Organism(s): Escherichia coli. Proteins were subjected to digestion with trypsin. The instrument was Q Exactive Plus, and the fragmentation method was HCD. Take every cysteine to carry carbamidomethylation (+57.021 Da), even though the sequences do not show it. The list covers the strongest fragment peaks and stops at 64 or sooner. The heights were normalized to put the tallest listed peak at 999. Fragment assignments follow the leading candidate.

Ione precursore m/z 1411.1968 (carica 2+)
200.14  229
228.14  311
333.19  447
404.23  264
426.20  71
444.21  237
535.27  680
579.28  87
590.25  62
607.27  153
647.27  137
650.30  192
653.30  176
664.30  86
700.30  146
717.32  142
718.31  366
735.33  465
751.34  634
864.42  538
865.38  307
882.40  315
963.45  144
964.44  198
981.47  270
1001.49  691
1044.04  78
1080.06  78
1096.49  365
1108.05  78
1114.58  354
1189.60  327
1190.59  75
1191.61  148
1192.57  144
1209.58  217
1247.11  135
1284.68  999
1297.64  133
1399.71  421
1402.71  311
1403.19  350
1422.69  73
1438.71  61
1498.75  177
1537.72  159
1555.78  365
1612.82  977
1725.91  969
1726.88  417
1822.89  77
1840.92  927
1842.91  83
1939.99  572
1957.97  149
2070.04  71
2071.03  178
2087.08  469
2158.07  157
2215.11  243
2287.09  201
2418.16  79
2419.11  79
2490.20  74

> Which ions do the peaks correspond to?
333.19 → y2
404.23 → y3
535.27 → y4
650.30 → y5
751.34 → y6
864.42 → y7
1001.49 → y8
1114.58 → y9
1284.68 → y11
1399.71 → y12
1498.75 → y13
1555.78 → y14
1612.82 → y15
1725.91 → y16
1840.92 → y17
1939.99 → y18
2087.08 → y19
1044.04 → y19^2
2158.07 → y20
2215.11 → y21
1108.05 → y21^2
1189.60 → y22^2
1247.11 → y23^2
1297.64 → y24^2
228.14 → b2
444.21 → b4
607.27 → b5
664.30 → b6
735.33 → b7
882.40 → b8
981.47 → b9
1096.49 → b10
1209.58 → b11
1422.69 → b14
1537.72 → b15
1957.97 → b19
2071.03 → b20
2287.09 → b22
2418.16 → b23
1822.89 → y17-H2O
2070.04 → y19-NH3
426.20 → b4-H2O
590.25 → b5-NH3
647.27 → b6-NH3
717.32 → b7-H2O
718.31 → b7-NH3
865.38 → b8-NH3
963.45 → b9-H2O
964.44 → b9-NH3
1192.57 → b11-NH3
200.14 → a2
579.28 → a5
1402.71 → precursor-NH3^2

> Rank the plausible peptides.
NLTDYGAFVDLGGVDGLLHITDMAWK
P(correct): 99%